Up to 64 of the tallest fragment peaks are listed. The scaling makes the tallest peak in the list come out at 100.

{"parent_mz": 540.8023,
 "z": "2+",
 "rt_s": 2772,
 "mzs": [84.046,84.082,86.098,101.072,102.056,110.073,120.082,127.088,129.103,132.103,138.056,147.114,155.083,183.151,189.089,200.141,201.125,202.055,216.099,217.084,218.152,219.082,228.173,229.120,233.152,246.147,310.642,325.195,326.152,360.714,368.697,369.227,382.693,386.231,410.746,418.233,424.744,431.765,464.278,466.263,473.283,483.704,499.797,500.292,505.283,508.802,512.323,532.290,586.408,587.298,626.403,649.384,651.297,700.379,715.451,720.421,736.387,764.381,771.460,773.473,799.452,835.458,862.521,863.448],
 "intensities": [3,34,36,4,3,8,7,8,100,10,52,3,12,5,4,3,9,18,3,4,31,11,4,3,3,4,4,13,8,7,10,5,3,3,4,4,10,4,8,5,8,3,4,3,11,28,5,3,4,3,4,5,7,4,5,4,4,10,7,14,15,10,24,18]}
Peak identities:
218.15 → y2 +KA
586.41 → y5 +RIV
715.45 → y6 +E
862.52 → y7 +F
431.77 → y7^2+
505.28 → y8^2+ +M[Oxidation]
219.08 → b2 +AM[Oxidation]
651.30 → b5 +FER
326.15 → b5^2+
764.38 → b6 +I
382.69 → b6^2+
863.45 → b7 +V
200.14 → y2-H2O
201.13 → y2-NH3
473.28 → y8-CH4SO^2+
155.08 → b2-CH4SO
587.30 → b5-CH4SO
700.38 → b6-CH4SO
799.45 → b7-CH4SO
736.39 → a6
835.46 → a7
508.80 → prec-CH4SO^2+
532.29 → prec-NH3^2+
84.05 → E-H2O immonium
84.08 → K-NH3 immonium
86.10 → L/I immonium
102.06 → E immonium
120.08 → F immonium
Plausible peptides:
1. AM[Oxidation]FERIVKA [almost certain, 99%]
Intensity explained: 47%
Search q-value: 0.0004
From protein: cAMP-dependent protein kinase type II-alpha regulatory subunit (PRKAR2A, P13861)
Protein positions: 154-162
Organism: Homo sapiens
Neutral mass: 1079.590 Da
Residues whose order the peaks leave open: K8-A9

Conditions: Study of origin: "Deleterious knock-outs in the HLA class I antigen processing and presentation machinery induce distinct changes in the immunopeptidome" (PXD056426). Species of origin: Homo sapiens. These peptides were analyzed without prior protease digestion. For these measurements the instrument was Q Exactive HF and fragmentation was done by HCD.